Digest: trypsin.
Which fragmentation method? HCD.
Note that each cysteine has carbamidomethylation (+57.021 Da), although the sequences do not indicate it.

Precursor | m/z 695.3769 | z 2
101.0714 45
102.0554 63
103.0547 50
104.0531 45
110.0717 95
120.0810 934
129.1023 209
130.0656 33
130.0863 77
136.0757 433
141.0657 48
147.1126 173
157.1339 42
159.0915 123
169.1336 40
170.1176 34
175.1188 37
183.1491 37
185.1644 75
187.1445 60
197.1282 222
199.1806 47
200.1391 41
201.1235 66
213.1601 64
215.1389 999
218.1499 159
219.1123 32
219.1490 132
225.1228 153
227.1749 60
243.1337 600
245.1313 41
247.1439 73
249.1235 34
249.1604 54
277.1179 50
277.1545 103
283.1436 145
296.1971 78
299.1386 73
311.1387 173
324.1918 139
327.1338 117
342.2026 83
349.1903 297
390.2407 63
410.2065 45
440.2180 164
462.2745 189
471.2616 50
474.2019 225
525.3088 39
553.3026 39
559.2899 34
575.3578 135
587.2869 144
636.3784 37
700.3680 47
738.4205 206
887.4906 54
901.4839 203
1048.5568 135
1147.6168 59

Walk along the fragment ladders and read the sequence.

A neutral mass of 1388.739 Da follows from the precursor at m/z 695.3769 with charge 2+.

y series, C-terminal end first, starting from the mass of water plus a proton (19.018):
y1 147.1126: +128.0948 = K
y2 218.1499: +71.0373 = A
y3 349.1903: +131.0404 = M
y4 462.2745: +113.0842 = L/I
y5 575.3578: +113.0833 = L/I
y6 738.4205: +163.0627 = Y
y7 901.4839: +163.0634 = Y
y8 1048.5568: +147.0729 = F
y9 1147.6168: +99.0600 = V
Delta (MH+ - last y): 242.13 = perhaps E + L/I, or K + N (order unknown)

Starting from a proton (1.007), the b series reads from the N-terminus:
b2 243.1337: +242.1264 = perhaps E + L/I, or K + N (order unknown)
b3 342.2026: +99.0689 = V

What the steps support is (242.1264 Da)VFYYLLMAK; they leave the rest open. L is written for L/I.

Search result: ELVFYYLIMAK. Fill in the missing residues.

The gap of 242.1264 is EL, calculated 242.127.
The peptide's calculated mass is 1388.741 Da.

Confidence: almost certain, 99%
Assigned peaks: 102.0554: a1, 104.0531: imm M, 120.0810: imm F, 129.1023: y1-H2O, 130.0863: y1-NH3, 136.0757: imm Y, 147.1126: y1, 185.1644: LV-CO internal, 199.1806: LI-CO internal, 200.1391: y2-H2O, 201.1235: y2-NH3, 213.1601: LV internal, 215.1389: a2, 218.1499: y2, 219.1490: VF-CO internal, 225.1228: b2-H2O, 227.1749: LI internal, 243.1337: b2, 245.1313: IM internal, 247.1439: VF internal, 249.1604: YL-CO internal, 277.1545: YL internal, 283.1436: FY-CO internal, 299.1386: YY-CO internal, 311.1387: FY internal, 324.1918: b3-H2O, 327.1338: YY internal, 342.2026: b3, 349.1903: y3, 390.2407: YLI internal, 410.2065: VFY internal, 440.2180: YYL internal, 462.2745: y4, 471.2616: b4-H2O, 474.2019: FYY internal, 553.3026: YYLI internal, 575.3578: y5, 587.2869: FYYL internal, 738.4205: y6, 901.4839: y7, 1048.5568: y8, 1147.6168: y9